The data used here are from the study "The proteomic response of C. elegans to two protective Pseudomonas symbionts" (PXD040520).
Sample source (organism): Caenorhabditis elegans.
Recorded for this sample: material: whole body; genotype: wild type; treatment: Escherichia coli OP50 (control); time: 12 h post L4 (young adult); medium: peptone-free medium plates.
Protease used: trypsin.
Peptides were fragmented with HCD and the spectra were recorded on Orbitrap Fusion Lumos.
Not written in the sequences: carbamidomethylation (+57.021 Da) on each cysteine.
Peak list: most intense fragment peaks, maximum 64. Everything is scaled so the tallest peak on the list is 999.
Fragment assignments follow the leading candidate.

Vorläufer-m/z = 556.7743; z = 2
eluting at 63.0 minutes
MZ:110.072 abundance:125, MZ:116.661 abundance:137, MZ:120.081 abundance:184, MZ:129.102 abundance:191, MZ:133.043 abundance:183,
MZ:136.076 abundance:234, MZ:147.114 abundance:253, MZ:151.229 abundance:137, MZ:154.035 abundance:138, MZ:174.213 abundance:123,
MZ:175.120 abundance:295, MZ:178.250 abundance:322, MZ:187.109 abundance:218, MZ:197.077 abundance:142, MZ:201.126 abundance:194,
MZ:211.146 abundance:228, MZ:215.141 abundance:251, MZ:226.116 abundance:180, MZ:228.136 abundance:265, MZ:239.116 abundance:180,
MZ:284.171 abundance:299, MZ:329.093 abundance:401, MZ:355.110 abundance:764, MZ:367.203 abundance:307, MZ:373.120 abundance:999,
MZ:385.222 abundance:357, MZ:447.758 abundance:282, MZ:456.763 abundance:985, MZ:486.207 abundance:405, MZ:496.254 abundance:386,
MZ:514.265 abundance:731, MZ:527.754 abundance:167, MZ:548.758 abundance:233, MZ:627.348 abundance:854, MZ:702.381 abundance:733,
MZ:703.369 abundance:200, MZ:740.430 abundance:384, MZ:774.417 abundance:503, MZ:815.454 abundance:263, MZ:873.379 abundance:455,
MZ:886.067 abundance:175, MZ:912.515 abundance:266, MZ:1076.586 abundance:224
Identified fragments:
y1 +K 147.114
y2 +H 284.171
y3 +T 385.222
y4 +E 514.265
y5 +I 627.348
y6 +L 740.430
b3 +[Gln->pyro-Glu]-QTC 373.120
b4 +L 486.207
y1-H2O 129.102
y4-H2O 496.254
b3-H2O 355.110
int TH 239.116
H immonium 110.072
C(cam) immonium 133.043
Call: [Gln->pyro-Glu]-QTCLIETHK
ID confidence: 99%
Not ruled out: none close
Formula: C47H77N13O16S
Precursor error: +0.8 ppm
Share of listed intensity explained: 43%
Neutral mass: 1111.534 Da
Order taken from the database: Q1-C3